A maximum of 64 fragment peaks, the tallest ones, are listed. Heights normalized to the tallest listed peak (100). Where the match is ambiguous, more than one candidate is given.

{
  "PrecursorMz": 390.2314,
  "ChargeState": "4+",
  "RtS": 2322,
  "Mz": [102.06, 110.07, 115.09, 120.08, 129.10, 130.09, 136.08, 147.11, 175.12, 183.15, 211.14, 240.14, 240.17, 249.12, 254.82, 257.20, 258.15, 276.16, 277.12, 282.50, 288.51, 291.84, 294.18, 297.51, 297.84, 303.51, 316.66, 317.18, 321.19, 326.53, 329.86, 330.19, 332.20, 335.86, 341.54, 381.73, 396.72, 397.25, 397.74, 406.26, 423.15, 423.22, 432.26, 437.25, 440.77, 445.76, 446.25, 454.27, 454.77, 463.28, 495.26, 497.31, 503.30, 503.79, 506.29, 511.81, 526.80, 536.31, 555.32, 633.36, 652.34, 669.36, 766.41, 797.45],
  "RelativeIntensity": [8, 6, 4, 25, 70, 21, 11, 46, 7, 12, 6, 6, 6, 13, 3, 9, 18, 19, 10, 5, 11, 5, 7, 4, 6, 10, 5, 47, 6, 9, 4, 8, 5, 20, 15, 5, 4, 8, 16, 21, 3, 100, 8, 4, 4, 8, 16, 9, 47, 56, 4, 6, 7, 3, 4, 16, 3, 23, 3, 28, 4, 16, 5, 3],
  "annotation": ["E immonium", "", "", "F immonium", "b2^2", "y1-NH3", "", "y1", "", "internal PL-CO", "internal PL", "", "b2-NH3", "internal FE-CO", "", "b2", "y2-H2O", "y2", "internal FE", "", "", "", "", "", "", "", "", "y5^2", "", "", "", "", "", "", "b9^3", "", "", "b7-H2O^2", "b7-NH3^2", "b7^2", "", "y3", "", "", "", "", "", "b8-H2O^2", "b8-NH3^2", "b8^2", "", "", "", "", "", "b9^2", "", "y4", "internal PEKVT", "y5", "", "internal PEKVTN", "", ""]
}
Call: KKPEKVTNPLFEK
P(correct): 0.99
Close rivals: none close
Modifications: none
Molecular formula: C72H120N18O20
Calculated mass: 1556.8926 Da
Precursor error: +2.5 ppm
Explained intensity: 74%
Bond coverage: 7 of 12
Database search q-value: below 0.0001
Measured neutral mass: 1556.896 Da
Order taken from the database: P3-T7

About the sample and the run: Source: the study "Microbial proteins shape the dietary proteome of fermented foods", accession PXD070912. Sample details: material: tempeh; extract: SDS lysate, S-Trap tryptic peptides. The protease here was trypsin. Mass spectrometer Orbitrap Exploris 480, fragmentation HCD.